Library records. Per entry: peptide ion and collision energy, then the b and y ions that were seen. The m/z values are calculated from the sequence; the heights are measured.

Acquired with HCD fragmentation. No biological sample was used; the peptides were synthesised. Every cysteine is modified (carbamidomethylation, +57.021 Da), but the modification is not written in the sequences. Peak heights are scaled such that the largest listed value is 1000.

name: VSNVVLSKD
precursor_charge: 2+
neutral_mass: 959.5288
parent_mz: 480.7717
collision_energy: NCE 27
peaks:
- [134.04, 420, "y(1)"]
- [187.11, 490, "b(2)"]
- [262.14, 230, "y(2)"]
- [301.15, 420, "b(3)"]
- [349.17, 390, "y(3)"]
- [400.22, 470, "b(4)"]
- [431.24, 100, "y(8)(2+)"]
- [462.26, 590, "y(4)"]
- [499.29, 140, "b(5)"]
- [561.32, 1000, "y(5)"]
- [612.37, 50, "b(6)"]
- [660.39, 280, "y(6)"]
- [774.44, 710, "y(7)"]
- [827.50, 70, "b(8)"]
- [861.47, 910, "y(8)"]

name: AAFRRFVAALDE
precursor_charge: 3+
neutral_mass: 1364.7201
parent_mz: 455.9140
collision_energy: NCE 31
peaks:
- [143.08, 10, "b(2)"]
- [148.06, 320, "y(1)"]
- [263.09, 130, "y(2)"]
- [301.68, 10, "b(5)(2+)"]
- [424.75, 20, "b(7)(2+)"]
- [460.27, 90, "b(8)(2+)"]
- [495.79, 630, "b(9)(2+)"]
- [552.33, 360, "b(10)(2+)"]
- [609.84, 1000, "b(11)(2+)"]
- [990.56, 20, "b(9)"]

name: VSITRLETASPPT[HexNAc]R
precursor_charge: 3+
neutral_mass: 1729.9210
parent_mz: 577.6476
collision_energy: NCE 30
peaks:
- [175.12, 210, "y(1)"]
- [187.11, 370, "b(2)"]
- [578.32, 1000, "b(11)(2+)"]
- [716.38, 290, "y(11)(2+)"]
- [772.92, 570, "y(12)(2+)"]
- [799.47, 210, "b(7)"]
- [816.43, 630, "y(13)(2+)"]
- [900.51, 140, "b(8)"]
- [971.55, 400, "b(9)"]
- [1058.58, 560, "b(10)"]

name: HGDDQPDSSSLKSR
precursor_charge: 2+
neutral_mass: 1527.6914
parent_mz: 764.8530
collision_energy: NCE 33
peaks:
- [175.12, 100, "y(1)"]
- [195.09, 340, "b(2)"]
- [262.15, 80, "y(2)"]
- [310.11, 170, "b(3)"]
- [390.25, 60, "y(3)"]
- [425.14, 500, "b(4)"]
- [488.76, 20, "y(9)(2+)"]
- [503.33, 20, "y(4)"]
- [553.20, 470, "b(5)"]
- [590.36, 30, "y(5)"]
- [677.39, 30, "y(6)"]
- [696.32, 120, "y(13)(2+)"]
- [764.43, 1000, "y(7)"]
- [879.45, 60, "y(8)"]
- [976.51, 830, "y(9)"]
- [1104.56, 310, "y(10)"]
- [1139.46, 20, "b(11)"]
- [1219.59, 140, "y(11)"]
- [1334.62, 150, "y(12)"]
- [1391.64, 220, "y(13)"]

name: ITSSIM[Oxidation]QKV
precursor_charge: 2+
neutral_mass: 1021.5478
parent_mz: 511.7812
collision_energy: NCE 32
peaks:
- [118.09, 60, "y(1)"]
- [215.14, 470, "b(2)"]
- [246.18, 80, "y(2)"]
- [361.20, 30, "y(6)(2+)"]
- [374.24, 110, "y(3)"]
- [455.24, 50, "y(8)(2+)"]
- [521.28, 230, "y(4)"]
- [634.36, 100, "y(5)"]
- [721.39, 250, "y(6)"]
- [808.42, 1000, "y(7)"]
- [909.47, 610, "y(8)"]

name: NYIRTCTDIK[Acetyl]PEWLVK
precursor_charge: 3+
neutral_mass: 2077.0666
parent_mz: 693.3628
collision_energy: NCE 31
peaks:
- [147.11, 110, "y(1)"]
- [246.18, 70, "y(2)"]
- [278.11, 90, "b(2)"]
- [359.27, 60, "y(3)"]
- [386.22, 150, "y(6)(2+)"]
- [391.20, 40, "b(3)"]
- [471.28, 80, "y(7)(2+)"]
- [512.73, 10, "b(8)(2+)"]
- [545.34, 140, "y(4)"]
- [674.39, 50, "y(5)"]
- [771.44, 1000, "y(6)"]
- [808.38, 10, "b(6)"]
- [844.45, 110, "y(13)(2+)"]
- [900.99, 220, "y(14)(2+)"]
- [941.55, 180, "y(7)"]
- [982.52, 20, "y(15)(2+)"]
- [1024.45, 510, "b(8)"]
- [1054.63, 40, "y(8)"]
- [1137.54, 230, "b(9)"]
- [1169.66, 20, "y(9)"]
- [1307.64, 70, "b(10)"]

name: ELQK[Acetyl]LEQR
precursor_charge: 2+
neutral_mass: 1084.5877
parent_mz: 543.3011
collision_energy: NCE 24
peaks:
- [175.12, 180, "y(1)"]
- [243.13, 110, "b(2)"]
- [303.18, 420, "y(2)"]
- [358.21, 80, "y(5)(2+)"]
- [371.19, 70, "b(3)"]
- [422.24, 620, "y(6)(2+)"]
- [432.22, 970, "y(3)"]
- [478.78, 110, "y(7)(2+)"]
- [541.30, 120, "b(4)"]
- [545.30, 1000, "y(4)"]
- [654.38, 60, "b(5)"]
- [715.41, 830, "y(5)"]
- [783.42, 30, "b(6)"]
- [843.47, 420, "y(6)"]

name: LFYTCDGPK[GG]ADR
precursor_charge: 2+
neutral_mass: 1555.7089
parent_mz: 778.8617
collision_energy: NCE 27
peaks:
- [175.12, 290, "y(1)"]
- [261.16, 780, "b(2)"]
- [290.15, 120, "y(2)"]
- [361.18, 280, "y(3)"]
- [424.22, 290, "b(3)"]
- [516.73, 250, "y(8)(2+)"]
- [567.25, 280, "y(9)(2+)"]
- [648.79, 820, "y(10)(2+)"]
- [700.37, 380, "y(5)"]
- [722.32, 330, "y(11)(2+)"]
- [757.40, 860, "y(6)"]
- [872.42, 480, "y(7)"]
- [1032.45, 950, "y(8)"]
- [1133.50, 1000, "y(9)"]
- [1296.56, 770, "y(10)"]

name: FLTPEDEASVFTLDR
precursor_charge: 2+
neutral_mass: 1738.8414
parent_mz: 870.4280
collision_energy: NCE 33
peaks:
- [175.12, 300, "y(1)"]
- [261.16, 670, "b(2)"]
- [290.15, 60, "y(2)"]
- [362.21, 200, "b(3)"]
- [403.23, 70, "y(3)"]
- [504.28, 130, "y(4)"]
- [651.35, 280, "y(5)"]
- [689.83, 710, "y(12)(2+)"]
- [740.35, 240, "y(13)(2+)"]
- [750.41, 170, "y(6)"]
- [837.45, 430, "y(7)"]
- [908.48, 360, "y(8)"]
- [1037.53, 290, "y(9)"]
- [1152.55, 480, "y(10)"]
- [1281.60, 290, "y(11)"]
- [1378.65, 1000, "y(12)"]
- [1479.70, 180, "y(13)"]

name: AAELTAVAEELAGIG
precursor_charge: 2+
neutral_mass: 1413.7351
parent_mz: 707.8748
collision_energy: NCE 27
peaks:
- [143.08, 270, "b(2)"]
- [189.12, 370, "y(2)"]
- [246.14, 200, "y(3)"]
- [272.12, 420, "b(3)"]
- [317.18, 140, "y(4)"]
- [385.21, 220, "b(4)"]
- [430.27, 60, "y(5)"]
- [486.26, 380, "b(5)"]
- [557.29, 460, "b(6)"]
- [559.31, 90, "y(6)"]
- [656.36, 1000, "b(7)"]
- [727.40, 210, "b(8)"]
- [759.39, 170, "y(8)"]
- [856.44, 220, "b(9)"]
- [985.48, 570, "b(10)"]
- [1098.57, 290, "b(11)"]
- [1169.60, 200, "b(12)"]
- [1226.63, 610, "b(13)"]

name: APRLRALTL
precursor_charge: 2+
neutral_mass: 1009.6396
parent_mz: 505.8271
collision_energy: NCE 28
peaks:
- [132.10, 455, "y(1)"]
- [169.10, 182, "b(2)"]
- [233.15, 1000, "y(2)"]
- [297.70, 455, "b(5)(2+)"]
- [333.21, 182, "b(6)(2+)"]
- [389.76, 455, "b(7)(2+)"]
- [421.78, 273, "y(7)(2+)"]
- [440.28, 636, "b(8)(2+)"]
- [470.31, 364, "y(8)(2+)"]
- [686.46, 545, "y(6)"]

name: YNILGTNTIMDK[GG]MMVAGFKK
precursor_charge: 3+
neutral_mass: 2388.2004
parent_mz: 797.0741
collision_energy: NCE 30
peaks:
- [147.11, 90, "y(1)"]
- [275.21, 80, "y(2)"]
- [278.11, 1000, "b(2)"]
- [391.20, 300, "b(3)"]
- [479.30, 110, "y(4)"]
- [550.33, 150, "y(5)"]
- [700.35, 50, "y(11)(2+)"]
- [776.39, 60, "b(7)"]
- [780.44, 90, "y(7)"]
- [807.41, 50, "y(13)(2+)"]
- [864.44, 120, "y(14)(2+)"]
- [911.48, 60, "y(8)"]
- [914.96, 120, "y(15)(2+)"]
- [943.47, 850, "y(16)(2+)"]
- [1000.01, 780, "y(17)(2+)"]
- [1056.55, 250, "y(18)(2+)"]
- [1113.58, 50, "y(19)(2+)"]
- [1153.62, 100, "y(9)"]
- [1268.65, 110, "y(10)"]
- [1399.69, 180, "y(11)"]

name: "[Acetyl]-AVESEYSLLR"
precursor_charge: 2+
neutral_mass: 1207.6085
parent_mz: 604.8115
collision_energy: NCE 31
peaks:
- [175.12, 270, "y(1)"]
- [213.12, 520, "b(2)"]
- [288.20, 310, "y(2)"]
- [326.19, 10, "y(5)(2+)"]
- [342.17, 260, "b(3)"]
- [401.29, 140, "y(3)"]
- [429.20, 60, "b(4)"]
- [488.32, 340, "y(4)"]
- [548.29, 20, "y(9)(2+)"]
- [558.24, 40, "b(5)"]
- [651.38, 520, "y(5)"]
- [780.43, 300, "y(6)"]
- [867.46, 1000, "y(7)"]
- [921.42, 10, "b(8)"]
- [996.50, 520, "y(8)"]
- [1095.57, 20, "y(9)"]